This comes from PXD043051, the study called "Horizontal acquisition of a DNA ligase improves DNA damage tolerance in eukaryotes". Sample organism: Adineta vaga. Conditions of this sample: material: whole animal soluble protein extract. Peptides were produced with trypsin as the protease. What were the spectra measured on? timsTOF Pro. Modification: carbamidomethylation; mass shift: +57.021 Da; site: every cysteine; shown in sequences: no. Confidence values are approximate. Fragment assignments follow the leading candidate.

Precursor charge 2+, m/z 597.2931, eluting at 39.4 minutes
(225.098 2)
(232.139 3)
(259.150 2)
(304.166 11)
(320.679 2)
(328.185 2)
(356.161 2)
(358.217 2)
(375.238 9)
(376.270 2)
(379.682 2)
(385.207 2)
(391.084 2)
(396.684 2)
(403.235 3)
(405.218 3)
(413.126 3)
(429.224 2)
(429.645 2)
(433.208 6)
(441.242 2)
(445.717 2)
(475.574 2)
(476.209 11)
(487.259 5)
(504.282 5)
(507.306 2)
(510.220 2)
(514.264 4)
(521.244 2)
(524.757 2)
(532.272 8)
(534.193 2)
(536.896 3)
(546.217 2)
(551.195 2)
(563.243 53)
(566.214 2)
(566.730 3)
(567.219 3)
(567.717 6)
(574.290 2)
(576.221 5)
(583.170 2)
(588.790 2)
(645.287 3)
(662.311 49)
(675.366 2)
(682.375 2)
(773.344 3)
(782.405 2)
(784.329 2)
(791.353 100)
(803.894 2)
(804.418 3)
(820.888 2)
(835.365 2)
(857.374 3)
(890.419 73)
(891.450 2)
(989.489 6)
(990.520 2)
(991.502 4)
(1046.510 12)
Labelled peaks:
ion	m/z
y7	791.353
y8	890.419
y5	563.243
y6	662.311
y10	1046.510
y4	476.209
b3	304.166
a4	375.238
b5	532.272
y9	989.489
a5	504.282
b5-H2O	514.264
y7-H2O	773.344
y2	232.139
y6-NH3	645.287
b4	403.235
y8++	445.717
y5-NH3	546.217
internal GVVE	385.207
internal VVE	328.185
Putative peptide: FGVVEVSEDGR (very high)
Modified residues: none | Molecular formula: C51H80N14O19 | Explained intensity: 76% | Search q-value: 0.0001 | Observed mass: 1192.572 Da | Stretches of unproven order: E8-D9, G10-R11